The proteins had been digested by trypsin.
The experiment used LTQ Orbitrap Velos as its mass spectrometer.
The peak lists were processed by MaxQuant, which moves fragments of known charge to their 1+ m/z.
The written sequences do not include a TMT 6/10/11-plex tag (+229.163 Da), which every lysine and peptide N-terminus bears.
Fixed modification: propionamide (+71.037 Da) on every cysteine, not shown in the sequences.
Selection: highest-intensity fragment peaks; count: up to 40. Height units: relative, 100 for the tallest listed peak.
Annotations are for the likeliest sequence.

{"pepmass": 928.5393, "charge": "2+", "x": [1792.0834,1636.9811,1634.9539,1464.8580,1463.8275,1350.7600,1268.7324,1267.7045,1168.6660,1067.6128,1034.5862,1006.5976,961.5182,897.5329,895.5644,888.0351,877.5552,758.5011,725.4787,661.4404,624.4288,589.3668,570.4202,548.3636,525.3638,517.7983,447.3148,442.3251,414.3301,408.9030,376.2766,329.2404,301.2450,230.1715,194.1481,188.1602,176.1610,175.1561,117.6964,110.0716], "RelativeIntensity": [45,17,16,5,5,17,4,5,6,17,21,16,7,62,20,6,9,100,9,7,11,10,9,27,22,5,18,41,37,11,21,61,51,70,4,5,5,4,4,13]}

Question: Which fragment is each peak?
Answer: y1 +K 376.2766, y2 +A 447.3148, y3 +T 548.3636, y4 +I 661.4404, y5 +P 758.5011, y6 +H 895.5644, y8 +GD 1067.6128, y9 +T 1168.6660, y10 +V 1267.7045, b1 +V 329.2404, b2 +I 442.3251, b3 +M[Oxidation] 589.3668, b7 961.5182, y6-H2O 877.5552, y11-CH4SO 1350.7600, b3-CH4SO 525.3638, b4-CH4SO 624.4288, b5-CH4SO 725.4787, b7-CH4SO 897.5329, b8-CH4SO 1034.5862, a1 301.2450, a2 414.3301, immonium H 110.0716, tag ion 230.1715

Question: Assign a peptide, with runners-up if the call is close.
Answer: VIM[Oxidation]VTGDHPITAK
Confidence: almost certain, 99%

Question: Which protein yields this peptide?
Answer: Sodium/potassium-transporting ATPase subunit alpha-1 (Atp1a1, Q8VDN2), residues 613 to 625 (other genes whose proteins hold it: 5).